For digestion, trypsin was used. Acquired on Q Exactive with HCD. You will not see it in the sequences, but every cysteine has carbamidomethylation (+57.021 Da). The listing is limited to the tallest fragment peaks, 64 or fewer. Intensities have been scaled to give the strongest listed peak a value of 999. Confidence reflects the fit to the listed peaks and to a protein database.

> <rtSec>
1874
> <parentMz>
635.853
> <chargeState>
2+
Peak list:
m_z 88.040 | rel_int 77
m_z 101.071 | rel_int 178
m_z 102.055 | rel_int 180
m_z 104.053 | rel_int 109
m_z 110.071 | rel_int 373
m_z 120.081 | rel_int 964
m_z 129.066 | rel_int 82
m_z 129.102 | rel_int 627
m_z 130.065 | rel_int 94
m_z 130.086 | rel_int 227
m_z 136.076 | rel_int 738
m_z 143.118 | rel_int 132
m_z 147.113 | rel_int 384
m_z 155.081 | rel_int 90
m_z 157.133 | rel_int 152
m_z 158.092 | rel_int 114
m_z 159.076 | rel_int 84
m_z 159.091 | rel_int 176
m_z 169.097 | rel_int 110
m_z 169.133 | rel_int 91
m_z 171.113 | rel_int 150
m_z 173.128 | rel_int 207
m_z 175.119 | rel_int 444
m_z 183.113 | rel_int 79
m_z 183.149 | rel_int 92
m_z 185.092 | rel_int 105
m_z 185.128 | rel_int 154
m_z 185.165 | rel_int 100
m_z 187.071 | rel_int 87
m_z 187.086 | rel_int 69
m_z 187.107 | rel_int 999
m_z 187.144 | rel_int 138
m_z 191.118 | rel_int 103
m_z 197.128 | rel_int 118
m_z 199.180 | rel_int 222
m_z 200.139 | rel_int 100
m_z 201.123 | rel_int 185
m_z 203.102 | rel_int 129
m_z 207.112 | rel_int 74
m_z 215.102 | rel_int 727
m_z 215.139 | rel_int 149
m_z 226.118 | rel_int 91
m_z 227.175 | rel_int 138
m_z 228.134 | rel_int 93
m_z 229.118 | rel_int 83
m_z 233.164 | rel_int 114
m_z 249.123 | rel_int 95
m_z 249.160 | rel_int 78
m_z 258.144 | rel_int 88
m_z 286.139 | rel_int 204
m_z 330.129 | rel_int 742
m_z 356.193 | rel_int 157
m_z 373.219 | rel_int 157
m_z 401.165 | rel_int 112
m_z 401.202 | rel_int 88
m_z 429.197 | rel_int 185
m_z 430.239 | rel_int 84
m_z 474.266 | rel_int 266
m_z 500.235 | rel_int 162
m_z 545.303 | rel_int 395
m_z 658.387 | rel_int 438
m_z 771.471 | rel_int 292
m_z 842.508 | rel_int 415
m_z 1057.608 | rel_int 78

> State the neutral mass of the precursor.
It is 1269.691 Da, since (m/z − 1.00728) × 2 gives that value.

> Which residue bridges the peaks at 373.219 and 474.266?
A difference of 101.047 is observed; it matches threonine (T), residue mass 101.048.

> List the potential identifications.
DVDVAILATPTR [0.99]

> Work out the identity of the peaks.
88.040 a1+
158.092 y1-NH3+
175.119 y1+
187.107 a2+
215.102 b2+
286.139 int. DVA
330.129 b3+
356.193 y3-NH3+
373.219 y3+
401.202 a4+
429.197 b4+
474.266 y4+
500.235 b5+
545.303 y5+
658.387 y6+
771.471 y7+
842.508 y8+

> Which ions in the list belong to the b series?
b2, b3, b4 and b5.

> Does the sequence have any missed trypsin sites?
It has none.

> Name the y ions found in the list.
y1, y3, y4, y5, y6, y7 and y8.

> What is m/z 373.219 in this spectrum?
m/z 373.219 is assigned as y3+, that is, the last 3 residues (PTR), charge 1+.